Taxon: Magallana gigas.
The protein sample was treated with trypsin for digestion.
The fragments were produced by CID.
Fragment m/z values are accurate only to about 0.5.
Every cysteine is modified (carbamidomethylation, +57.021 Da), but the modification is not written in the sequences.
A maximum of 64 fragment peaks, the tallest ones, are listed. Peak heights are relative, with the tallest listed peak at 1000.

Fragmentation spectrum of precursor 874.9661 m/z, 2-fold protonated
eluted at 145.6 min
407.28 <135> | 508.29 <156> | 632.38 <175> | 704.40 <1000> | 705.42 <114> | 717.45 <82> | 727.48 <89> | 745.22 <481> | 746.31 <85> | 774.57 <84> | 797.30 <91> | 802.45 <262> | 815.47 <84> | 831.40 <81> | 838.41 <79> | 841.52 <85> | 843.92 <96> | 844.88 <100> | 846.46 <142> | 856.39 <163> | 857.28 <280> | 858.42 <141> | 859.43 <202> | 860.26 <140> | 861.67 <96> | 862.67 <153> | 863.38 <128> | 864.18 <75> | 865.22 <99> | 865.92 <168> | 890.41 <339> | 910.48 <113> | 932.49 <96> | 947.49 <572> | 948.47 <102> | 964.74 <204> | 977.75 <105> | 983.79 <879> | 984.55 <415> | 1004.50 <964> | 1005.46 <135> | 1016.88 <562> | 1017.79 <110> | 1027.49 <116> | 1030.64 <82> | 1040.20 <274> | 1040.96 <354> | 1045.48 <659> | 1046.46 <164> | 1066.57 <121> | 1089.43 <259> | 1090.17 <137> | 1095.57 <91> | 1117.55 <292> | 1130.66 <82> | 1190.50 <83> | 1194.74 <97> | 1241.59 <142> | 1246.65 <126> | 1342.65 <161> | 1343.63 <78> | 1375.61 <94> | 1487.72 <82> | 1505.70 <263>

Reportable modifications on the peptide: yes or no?
Negative.

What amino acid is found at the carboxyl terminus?
K, lysine.

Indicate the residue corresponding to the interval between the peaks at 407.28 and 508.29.
Spacing 101.01 -> threonine (T), residue mass 101.05.

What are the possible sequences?
IFLEELGGWPVTYPK
Probability: 99%

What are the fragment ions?
407.28 y3; 508.29 y4; 632.38 b5; 704.40 y6; 705.42 y6 13C; 717.45 a6; 727.48 b6-H2O; 745.22 y13++ or b6; 802.45 b7; 831.40 a8; 841.52 b8-H2O; 859.43 b8; 860.26 b8 13C; 865.92 parent-H2O++; 890.41 y7; 947.49 y8; 948.47 y8 13C; 1004.50 y9; 1005.46 y9 13C; 1027.49 b9-H2O; 1045.48 b9; 1046.46 b9 13C; 1117.55 y10; 1241.59 b11; 1246.65 y11; 1342.65 b12; 1343.63 b12 13C; 1375.61 y12; 1487.72 b13-H2O; 1505.70 b13

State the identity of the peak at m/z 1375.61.
The peak at m/z 1375.61 belongs to y12, i.e. the last 12 residues (EELGGWPVTYPK), charge 1+.

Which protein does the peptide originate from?
Neprilysin (A0A8W8K1L3), residues 209 to 223 (other genes whose proteins hold it: 2).